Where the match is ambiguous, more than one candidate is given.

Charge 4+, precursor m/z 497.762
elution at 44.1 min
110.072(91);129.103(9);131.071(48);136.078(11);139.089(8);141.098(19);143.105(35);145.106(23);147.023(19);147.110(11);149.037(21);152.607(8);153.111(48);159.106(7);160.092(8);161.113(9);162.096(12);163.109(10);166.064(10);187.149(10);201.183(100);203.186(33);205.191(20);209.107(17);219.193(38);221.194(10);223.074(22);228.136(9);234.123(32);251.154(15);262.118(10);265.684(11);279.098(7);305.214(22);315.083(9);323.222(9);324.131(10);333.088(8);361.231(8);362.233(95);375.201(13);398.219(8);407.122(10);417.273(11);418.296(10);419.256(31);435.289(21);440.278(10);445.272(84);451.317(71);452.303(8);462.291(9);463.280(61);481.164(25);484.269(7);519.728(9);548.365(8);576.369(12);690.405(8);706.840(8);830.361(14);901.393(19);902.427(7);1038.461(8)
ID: (itraq8)-GTINFLHADC(mmts)DK(itraq8)
Assignment confidence: confident, 99%
Could also be: none found
Modifications: an iTRAQ 8-plex tag on the N-terminus, methylthio (MMTS) blocking on C10 and an iTRAQ 8-plex tag on K12
Calculated mass: 1987.0117 Da
Explained intensity: 39%
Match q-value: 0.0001
Source protein: Endoplasmic reticulum resident protein 44 (ERP44, Q9BS26)
Location: 292-303
Protein's organism: Homo sapiens
Observed mass: 1987.019 Da
Residues the ladder does not order: F5-L6, D9-D11
Peak annotations:
110.072: Imm-H
324.131: internal HAD
362.233: b1
375.201: internal INF
398.219: internal FLH
435.289: a2
445.272: b2-H2O
451.317: y1
463.280: b2
519.728: y6++
548.365: a3
576.369: b3
690.405: b4
706.840: y9++
830.361: y4
901.393: y5
1038.461: y6

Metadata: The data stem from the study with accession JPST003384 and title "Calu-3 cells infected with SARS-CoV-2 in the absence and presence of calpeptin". The sample analysed here came from Homo sapiens. Sample details: strain: Calu-3; material: cells. The proteins had been digested by trypsin. MS instrument: TripleTOF 5600.